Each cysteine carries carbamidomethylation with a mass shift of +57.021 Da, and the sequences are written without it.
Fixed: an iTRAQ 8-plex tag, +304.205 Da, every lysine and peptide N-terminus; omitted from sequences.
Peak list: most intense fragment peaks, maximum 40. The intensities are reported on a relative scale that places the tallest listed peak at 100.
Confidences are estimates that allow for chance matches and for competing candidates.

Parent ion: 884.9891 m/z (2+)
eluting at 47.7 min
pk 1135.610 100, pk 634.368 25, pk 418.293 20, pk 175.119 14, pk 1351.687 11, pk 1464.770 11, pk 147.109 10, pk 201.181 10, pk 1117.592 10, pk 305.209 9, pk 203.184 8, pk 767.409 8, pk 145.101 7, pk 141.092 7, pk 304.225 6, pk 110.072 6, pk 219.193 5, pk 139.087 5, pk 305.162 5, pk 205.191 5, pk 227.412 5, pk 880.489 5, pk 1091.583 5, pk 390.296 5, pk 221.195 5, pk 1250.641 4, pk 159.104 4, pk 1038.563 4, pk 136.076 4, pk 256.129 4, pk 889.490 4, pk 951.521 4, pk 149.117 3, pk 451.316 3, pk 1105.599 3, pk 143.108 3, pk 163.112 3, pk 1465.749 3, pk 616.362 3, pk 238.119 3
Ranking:
  ITDPSAIGSTSIFR, probability 99%
Molecular formula: C71[13C]7H129N20[15N]O25
Monoisotopic mass: 1767.9674 Da
Mass error: -2.1 ppm
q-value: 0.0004
Neutral mass: 1767.964 Da
Matched peaks: 175.12: y1 | 767.41: y7 | 880.49: y8 | 951.52: y9 | 1038.56: y10 | 1135.61: y11 | 1250.64: y12 | 1351.69: y13 | 418.29: b1 | 634.37: b3 | 889.49: b6 | 305.16: y2-NH3 | 1117.59: y11-H2O | 616.36: b3-H2O | 390.30: a1 | 238.12: internal PSA-H2O | 256.13: internal PSA

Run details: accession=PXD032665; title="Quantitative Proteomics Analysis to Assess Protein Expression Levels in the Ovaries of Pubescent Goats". The sample was prepared from Capra hircus. The sample: strain: Anhui white goat; material: ovary; itraq mix: prepubertal and pubertal ovaries. The proteins were cleaved with trypsin. The instrument in this experiment was Q Exactive HF.